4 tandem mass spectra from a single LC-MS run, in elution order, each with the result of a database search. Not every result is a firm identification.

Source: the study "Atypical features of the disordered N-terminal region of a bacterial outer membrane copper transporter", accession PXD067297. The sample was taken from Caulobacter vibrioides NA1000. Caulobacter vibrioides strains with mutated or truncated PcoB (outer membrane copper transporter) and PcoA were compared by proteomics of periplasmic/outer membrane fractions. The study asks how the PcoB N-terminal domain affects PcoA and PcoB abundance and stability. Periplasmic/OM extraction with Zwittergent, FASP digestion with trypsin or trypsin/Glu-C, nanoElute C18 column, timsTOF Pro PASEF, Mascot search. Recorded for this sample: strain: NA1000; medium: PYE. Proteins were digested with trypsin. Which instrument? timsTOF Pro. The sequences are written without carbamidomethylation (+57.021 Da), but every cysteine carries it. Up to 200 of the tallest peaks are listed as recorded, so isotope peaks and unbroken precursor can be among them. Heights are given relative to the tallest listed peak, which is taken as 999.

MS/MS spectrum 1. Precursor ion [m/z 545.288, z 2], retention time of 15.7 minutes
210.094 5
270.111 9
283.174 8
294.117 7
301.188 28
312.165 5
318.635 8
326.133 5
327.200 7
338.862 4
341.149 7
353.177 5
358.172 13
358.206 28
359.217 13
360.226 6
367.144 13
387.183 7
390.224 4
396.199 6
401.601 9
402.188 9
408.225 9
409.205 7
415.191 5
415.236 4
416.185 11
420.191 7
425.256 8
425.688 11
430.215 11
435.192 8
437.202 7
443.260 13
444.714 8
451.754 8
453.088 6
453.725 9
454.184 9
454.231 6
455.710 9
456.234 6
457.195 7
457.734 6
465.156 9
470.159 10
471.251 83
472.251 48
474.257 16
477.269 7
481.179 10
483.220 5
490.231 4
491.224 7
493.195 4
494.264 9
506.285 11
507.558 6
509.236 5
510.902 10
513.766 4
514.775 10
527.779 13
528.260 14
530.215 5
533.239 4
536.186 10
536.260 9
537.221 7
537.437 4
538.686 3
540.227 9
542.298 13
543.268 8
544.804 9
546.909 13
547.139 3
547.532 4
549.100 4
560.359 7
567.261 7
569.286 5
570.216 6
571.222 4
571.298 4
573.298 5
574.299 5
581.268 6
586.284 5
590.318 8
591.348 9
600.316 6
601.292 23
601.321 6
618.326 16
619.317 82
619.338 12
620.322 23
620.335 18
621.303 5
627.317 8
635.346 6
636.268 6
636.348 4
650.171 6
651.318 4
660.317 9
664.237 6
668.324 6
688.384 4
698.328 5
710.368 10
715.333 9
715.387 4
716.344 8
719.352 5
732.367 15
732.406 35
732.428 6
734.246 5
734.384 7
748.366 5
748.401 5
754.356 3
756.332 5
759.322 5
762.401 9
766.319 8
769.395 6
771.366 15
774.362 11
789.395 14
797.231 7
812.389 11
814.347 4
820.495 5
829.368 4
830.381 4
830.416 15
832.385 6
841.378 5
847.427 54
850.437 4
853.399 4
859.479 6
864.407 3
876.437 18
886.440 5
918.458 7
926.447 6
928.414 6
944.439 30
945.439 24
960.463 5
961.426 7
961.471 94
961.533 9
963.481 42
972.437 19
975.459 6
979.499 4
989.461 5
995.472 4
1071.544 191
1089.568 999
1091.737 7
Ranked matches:
1. KNDIFNGPGK (very strong)
Theoretical neutral mass: 1088.5615 Da; Protein: TonB-dependent receptor (CCNA_00210, A0A0H3C4Q2); Protein's organism: Caulobacter vibrioides
Ions assigned: y3 (301.188); b3-NH3 (341.149); b3 (358.172); y4 (358.206); a4 (443.260); b4 (471.251); b4 isotope (472.251); NDIF internal (490.231); b5-H2O (600.316); b5-NH3 (601.292); b5 (618.326); y6 (619.317); y6 isotope (620.322); b6-NH3 (715.333); y7-NH3 (715.387); b6 (732.367); y7 (732.406); b7-H2O (771.366); b7 (789.395); y8-NH3 (830.416); y8 (847.427); b8 (886.440); b9-NH3 (926.447); y9-NH3 (944.439); y9-NH3 isotope (945.439); y9 (961.471); p (1089.568)

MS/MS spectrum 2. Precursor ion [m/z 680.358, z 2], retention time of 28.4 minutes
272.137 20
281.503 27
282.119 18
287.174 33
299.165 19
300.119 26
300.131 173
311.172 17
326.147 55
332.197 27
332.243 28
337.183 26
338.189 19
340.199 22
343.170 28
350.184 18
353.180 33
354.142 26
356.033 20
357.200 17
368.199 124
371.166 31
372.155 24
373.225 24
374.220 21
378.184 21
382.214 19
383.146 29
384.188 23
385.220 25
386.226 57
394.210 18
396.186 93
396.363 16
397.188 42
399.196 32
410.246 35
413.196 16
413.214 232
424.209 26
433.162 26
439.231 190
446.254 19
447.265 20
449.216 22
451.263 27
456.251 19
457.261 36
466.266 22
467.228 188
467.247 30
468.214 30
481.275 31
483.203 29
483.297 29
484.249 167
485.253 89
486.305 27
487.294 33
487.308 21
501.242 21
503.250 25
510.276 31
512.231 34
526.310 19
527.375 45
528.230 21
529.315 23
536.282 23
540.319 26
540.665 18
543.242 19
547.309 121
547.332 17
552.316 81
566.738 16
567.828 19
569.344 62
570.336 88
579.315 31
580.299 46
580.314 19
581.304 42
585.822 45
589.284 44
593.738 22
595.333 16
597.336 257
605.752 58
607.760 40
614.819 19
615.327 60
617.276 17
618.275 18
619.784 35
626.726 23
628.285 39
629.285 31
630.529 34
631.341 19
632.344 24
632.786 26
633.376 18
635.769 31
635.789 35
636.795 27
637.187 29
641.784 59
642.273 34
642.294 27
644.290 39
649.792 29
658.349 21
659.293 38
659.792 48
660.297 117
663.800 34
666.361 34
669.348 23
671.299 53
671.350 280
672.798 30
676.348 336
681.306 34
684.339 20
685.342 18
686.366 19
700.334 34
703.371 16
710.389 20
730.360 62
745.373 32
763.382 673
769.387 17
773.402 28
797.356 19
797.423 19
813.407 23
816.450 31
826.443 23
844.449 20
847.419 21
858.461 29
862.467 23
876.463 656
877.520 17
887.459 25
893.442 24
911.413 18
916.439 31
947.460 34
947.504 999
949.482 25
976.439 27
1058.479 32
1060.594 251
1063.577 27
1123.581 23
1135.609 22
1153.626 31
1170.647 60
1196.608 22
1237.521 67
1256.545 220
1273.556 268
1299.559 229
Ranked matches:
1. GGGQLAISQ[Deamidated]TDLAK (strong)
Theoretical neutral mass: 1358.7042 Da; Protein: Poly(3-hydroxyalkanoate) polymerase (CCNA_01444, A0A0H3C9D4); Protein's organism: Caulobacter vibrioides
Ions assigned: a4 (272.137); b4-H2O (282.119); b4 (300.131); a5 (385.220); b5-NH3 (396.186); b5-NH3 isotope (397.188); b5 (413.214); y4 (446.254); b6-NH3 (467.228); b6 (484.249); b6 isotope (485.253); y5 (547.309); a7 (569.344); b7-H2O (579.315); b7-NH3 (580.299); b7-H2O isotope (580.314); y11-H2O++ (585.822); b7 (597.336); y12-NH3++ (614.819); y6-H2O (658.349); b8-H2O (666.361); p-H2O++ (671.350); y6 (676.348); y7-H2O (745.373); y7 (763.382); b9 (813.407); y8-H2O (858.461); y8 (876.463); y9 (947.504); y10 (1060.594); y11-H2O (1170.647)

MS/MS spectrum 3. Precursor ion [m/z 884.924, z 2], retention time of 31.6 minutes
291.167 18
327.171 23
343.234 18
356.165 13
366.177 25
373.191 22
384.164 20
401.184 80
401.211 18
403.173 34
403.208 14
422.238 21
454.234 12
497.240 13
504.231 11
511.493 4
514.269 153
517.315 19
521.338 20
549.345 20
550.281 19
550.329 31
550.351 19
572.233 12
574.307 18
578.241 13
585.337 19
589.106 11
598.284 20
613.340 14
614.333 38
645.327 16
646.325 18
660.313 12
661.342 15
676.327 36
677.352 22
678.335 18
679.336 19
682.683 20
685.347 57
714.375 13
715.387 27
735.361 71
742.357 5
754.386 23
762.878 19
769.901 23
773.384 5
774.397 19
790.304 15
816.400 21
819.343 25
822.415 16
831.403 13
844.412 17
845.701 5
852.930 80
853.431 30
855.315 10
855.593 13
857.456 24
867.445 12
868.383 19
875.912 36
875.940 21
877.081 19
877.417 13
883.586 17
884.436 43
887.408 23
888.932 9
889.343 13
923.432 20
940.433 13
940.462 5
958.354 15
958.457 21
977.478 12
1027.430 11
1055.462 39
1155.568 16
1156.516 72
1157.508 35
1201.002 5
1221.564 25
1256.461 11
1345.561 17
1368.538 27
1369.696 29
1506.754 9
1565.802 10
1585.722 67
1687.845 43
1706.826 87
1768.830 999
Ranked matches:
1. M[Oxidation]PGVLVTDFN[Deamidated]QGTTSGK (weak)
2. M[Oxidation]PGVLVTDFNQ[Deamidated]GTTSGK (weak)
Localization is not certain.
Protein: TonB-dependent receptor (CCNA_01859, A0A0H3C8C8); Protein's organism: Caulobacter vibrioides
Ions assigned (first sequence): y3 (291.167); a4 (373.191); b4 (401.184); b5 (514.269); y6 (550.281); a6 (585.337); b6 (613.340); y13-NH3++ (676.327); y7 (678.335); b7 (714.375); y15++ (762.878); p-H2O++ (875.912); y9 (940.433); b9-H2O (958.457); y10 (1055.462); b11-CH4SO (1155.568); y11 (1156.516); y15-H2O (1506.754); p (1768.830)

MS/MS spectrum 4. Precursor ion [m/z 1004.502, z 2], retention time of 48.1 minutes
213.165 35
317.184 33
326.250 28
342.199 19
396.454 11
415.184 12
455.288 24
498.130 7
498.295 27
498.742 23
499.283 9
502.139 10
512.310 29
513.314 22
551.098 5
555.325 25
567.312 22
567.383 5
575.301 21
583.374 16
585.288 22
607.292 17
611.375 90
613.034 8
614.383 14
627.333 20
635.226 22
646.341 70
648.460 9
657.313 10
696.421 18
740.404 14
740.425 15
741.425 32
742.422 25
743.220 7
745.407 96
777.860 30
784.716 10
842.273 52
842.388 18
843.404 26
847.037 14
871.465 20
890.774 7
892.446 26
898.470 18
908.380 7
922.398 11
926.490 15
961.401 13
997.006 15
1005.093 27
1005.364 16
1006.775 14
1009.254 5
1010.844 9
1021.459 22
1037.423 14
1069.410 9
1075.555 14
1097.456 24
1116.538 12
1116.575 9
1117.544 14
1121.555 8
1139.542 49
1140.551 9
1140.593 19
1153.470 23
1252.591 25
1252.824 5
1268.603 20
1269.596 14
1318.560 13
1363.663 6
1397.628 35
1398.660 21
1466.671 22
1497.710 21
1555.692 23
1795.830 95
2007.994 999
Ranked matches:
1. IVLEGVEEGW[Trp->Kynurenin]M[Oxidation]VADEIAK (strong)
Theoretical neutral mass: 2006.9871 Da; Protein: Imidazolonepropionase related amidohydrolase (CCNA_02051, A0A0H3C8U8); Protein's organism: Caulobacter vibrioides
Ions assigned: b3 (326.250); EGVE internal (415.184); b4 (455.288); b5 (512.310); y5 (575.301); b6 (611.375); y6 (646.341); b7 (740.425); y7 (745.407); y8 (892.446); b9 (926.490); b10 (1116.538); b10 isotope (1117.544); y10 (1139.542); y10 isotope (1140.551); y11 (1268.603); y11 isotope (1269.596); y12 (1397.628); y16 (1795.830); p (2007.994)